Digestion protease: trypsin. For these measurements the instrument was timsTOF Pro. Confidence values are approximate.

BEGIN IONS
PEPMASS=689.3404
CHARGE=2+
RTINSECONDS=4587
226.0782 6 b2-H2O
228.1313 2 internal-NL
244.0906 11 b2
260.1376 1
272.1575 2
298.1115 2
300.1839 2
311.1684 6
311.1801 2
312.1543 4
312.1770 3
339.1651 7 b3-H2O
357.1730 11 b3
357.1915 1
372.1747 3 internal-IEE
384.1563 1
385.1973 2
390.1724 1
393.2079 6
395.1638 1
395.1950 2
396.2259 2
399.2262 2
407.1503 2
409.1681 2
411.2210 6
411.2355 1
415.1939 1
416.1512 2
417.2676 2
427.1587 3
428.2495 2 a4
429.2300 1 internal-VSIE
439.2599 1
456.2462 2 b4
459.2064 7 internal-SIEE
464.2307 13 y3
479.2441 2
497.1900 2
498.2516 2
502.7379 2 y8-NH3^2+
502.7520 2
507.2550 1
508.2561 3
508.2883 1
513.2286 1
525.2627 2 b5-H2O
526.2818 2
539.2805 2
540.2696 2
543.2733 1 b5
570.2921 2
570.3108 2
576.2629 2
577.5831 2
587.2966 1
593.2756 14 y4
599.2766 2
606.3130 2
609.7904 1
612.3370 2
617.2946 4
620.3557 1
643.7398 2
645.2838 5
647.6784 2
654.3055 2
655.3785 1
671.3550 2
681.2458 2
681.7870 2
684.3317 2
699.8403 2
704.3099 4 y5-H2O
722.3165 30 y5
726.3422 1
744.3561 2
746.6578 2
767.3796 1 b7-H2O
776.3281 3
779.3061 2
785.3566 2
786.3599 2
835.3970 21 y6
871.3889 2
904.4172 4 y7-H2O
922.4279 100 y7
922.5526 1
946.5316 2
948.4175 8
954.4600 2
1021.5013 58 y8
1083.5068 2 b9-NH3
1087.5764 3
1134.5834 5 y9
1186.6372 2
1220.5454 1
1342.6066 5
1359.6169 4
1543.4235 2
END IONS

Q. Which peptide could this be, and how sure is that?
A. {"ENLVSIEEWMK": 0.99}

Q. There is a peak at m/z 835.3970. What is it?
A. m/z 835.3970 is labelled y6, which refers to the last 6 residues (IEEWMK), charge 1+.

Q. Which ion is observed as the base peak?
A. m/z 922.4279 is due to y7, that is, the last 7 residues (SIEEWMK), charge 1+.

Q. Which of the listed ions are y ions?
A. y3, y4, y5, y6, y7, y8 and y9.